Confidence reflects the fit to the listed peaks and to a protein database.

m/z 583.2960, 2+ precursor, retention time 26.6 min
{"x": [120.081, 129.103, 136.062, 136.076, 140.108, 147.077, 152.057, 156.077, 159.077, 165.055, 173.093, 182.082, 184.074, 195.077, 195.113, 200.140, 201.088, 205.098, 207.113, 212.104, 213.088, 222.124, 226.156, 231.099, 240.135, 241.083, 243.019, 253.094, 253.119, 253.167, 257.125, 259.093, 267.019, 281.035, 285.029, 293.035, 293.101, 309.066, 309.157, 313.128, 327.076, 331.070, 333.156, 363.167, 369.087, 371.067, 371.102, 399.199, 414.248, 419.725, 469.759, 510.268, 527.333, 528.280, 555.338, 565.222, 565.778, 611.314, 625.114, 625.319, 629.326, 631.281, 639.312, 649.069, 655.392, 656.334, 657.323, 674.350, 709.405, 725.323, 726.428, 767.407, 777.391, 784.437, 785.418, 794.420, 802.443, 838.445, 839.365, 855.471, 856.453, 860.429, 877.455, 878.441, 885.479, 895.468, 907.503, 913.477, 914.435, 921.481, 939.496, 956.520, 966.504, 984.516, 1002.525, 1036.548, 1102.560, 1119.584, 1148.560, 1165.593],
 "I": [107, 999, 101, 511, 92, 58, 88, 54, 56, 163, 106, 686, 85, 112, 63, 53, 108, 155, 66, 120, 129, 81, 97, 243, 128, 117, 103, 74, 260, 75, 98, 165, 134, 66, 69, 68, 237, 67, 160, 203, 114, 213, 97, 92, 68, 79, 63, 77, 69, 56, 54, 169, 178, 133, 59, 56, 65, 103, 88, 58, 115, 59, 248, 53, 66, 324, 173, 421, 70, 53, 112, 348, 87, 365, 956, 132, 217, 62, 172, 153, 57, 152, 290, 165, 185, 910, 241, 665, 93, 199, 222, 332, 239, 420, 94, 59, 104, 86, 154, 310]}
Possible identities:
#1 EELREKQAY (confident)
Mass error: -0.0 ppm
Intensity explained: 46%
Bonds covered: 8 of 8
Source protein: Angiomotin-like protein 1 (AMOTL1, Q8IY63)
Residues: 597-605
Taxon: Homo sapiens
Measured neutral mass: 1164.577 Da
Order taken from the database: none
Labelled peaks: 785.418: b6+; 895.468: b7-H2O+; 182.082: y1+; 913.477: b7+; 136.076: imm Y; 984.516: b8+; 767.407: b6-H2O+; 956.520: a8+; 1165.593: prec+; 253.119: y2+; 639.312: b5-H2O+; 231.099: a2+; 907.503: y7+; 966.504: b8-H2O+; 885.479: a7+; 527.333: int. LREK; 657.323: b5+; 510.268: b4-H2O+; 259.093: b2+; 528.280: b4+; 794.420: y6+; 241.083: b2-H2O+; 629.326: a5+; 363.167: y3-H2O+; 777.391: y6-NH3+; 414.248: int. REK; 1036.548: y8+

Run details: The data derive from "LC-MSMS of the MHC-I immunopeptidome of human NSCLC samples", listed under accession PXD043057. Sample origin: Homo sapiens. Sample conditions: material: lung tumor tissue; clinical group: non-small cell lung carcinoma; extract: MHC class I immunoprecipitation (W6/32), eluted peptides. Which protease was used? None; the peptides were measured undigested. The data come from orbitrap.